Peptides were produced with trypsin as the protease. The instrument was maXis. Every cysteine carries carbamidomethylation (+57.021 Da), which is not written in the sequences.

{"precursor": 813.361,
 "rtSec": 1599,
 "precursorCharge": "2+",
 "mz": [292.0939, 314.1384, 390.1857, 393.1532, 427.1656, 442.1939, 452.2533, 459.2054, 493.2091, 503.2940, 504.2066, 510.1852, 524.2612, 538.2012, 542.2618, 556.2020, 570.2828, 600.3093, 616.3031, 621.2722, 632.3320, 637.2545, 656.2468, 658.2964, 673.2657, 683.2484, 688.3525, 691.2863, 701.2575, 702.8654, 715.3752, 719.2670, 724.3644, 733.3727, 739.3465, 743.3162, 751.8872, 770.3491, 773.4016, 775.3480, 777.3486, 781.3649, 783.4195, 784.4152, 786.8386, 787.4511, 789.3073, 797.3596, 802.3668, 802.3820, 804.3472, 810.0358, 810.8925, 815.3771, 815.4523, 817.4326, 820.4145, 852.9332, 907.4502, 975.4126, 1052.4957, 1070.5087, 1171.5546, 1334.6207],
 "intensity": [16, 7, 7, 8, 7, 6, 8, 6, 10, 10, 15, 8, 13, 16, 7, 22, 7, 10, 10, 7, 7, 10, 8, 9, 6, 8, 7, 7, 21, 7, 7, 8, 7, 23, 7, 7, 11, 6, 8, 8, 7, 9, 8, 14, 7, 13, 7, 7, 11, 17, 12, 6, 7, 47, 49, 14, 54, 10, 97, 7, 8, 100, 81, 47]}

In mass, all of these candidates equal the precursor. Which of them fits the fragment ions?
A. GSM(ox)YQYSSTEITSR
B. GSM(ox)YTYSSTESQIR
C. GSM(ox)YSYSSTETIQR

B, sequence GSM(ox)YTYSSTESQIR. The b and y ion matches total 3 for A, 11 for B and 3 for C.

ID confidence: 99%
Peak labels: 292.0939 -> b3, 503.2940 -> y4, 538.2012 -> b5-H2O, 556.2020 -> b5, 632.3320 -> y5, 701.2575 -> b6-H2O, 715.3752 -> y6-H2O, 719.2670 -> b6, 733.3727 -> y6, 804.3472 -> prec-H2O++, 820.4145 -> y7, 907.4502 -> y8, 1052.4957 -> y9-H2O, 1070.5087 -> y9, 1171.5546 -> y10, 1334.6207 -> y11